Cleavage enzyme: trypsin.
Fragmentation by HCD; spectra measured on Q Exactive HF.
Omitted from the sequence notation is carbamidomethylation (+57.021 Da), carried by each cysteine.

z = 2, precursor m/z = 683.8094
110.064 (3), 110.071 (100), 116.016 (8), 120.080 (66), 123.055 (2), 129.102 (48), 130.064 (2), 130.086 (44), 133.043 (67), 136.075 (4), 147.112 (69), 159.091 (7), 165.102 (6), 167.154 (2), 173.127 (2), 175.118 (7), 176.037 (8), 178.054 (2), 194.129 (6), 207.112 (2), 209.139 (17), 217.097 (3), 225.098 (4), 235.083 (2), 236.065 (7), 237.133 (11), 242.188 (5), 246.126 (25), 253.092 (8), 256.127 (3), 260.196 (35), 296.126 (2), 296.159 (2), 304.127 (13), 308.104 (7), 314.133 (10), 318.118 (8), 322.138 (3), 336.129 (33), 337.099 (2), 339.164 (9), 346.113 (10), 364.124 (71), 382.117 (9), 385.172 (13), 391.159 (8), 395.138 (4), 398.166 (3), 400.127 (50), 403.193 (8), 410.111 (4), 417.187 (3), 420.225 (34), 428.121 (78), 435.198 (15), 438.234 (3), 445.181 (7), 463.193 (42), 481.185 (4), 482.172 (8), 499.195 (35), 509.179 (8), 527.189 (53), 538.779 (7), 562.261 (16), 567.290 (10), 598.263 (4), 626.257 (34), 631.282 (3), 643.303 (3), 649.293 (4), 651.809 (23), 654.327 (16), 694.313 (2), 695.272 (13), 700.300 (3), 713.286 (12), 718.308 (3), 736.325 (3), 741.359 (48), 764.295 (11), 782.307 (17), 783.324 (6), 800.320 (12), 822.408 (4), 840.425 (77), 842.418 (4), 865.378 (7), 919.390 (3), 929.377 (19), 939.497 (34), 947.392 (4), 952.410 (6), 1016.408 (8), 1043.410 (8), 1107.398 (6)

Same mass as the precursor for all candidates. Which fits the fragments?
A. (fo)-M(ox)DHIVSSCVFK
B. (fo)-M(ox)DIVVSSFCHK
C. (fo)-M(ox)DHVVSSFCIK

C fits best. Matches among the b and y ions: 5 for A, 3 for B and 16 for C.

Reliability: strong, 90%
Interpreted peaks: y1 (147.112) | y2 (260.196) | y3 (420.225) | y4 (567.290) | y5 (654.327) | y6 (741.359) | y7 (840.425) | y8 (939.497) | y9++ (538.779) | b1 (176.037) | b3 (428.121) | b4 (527.189) | b5 (626.257) | b6 (713.286) | b7 (800.320) | b8 (947.392) | y1-H2O (129.102) | y1-NH3 (130.086) | y2-H2O (242.188) | y7-H2O (822.408) | b3-CH4SO (364.124) | b3-H2O (410.111) | b4-CH4SO (463.193) | b4-H2O (509.179) | b5-CH4SO (562.261) | b6-CH4SO (649.293) | b6-H2O (695.272) | b7-CH4SO (736.325) | b7-H2O (782.307) | b8-H2O (929.377) | a3 (400.127) | a4 (499.195) | a5 (598.263) | a8 (919.390) | precursor-CH4SO++ (651.809) | int. HV-CO (209.139) | int. DH-CO (225.098) | int. HV (237.133) | int. DH (253.092) | int. SSF-H2O (304.127) | int. FC (308.104) | int. SSF (322.138) | int. SFC (395.138) | int. SSFC (482.172) | imm(H) (110.071) | imm(F) (120.080) | imm(C(cam)) (133.043)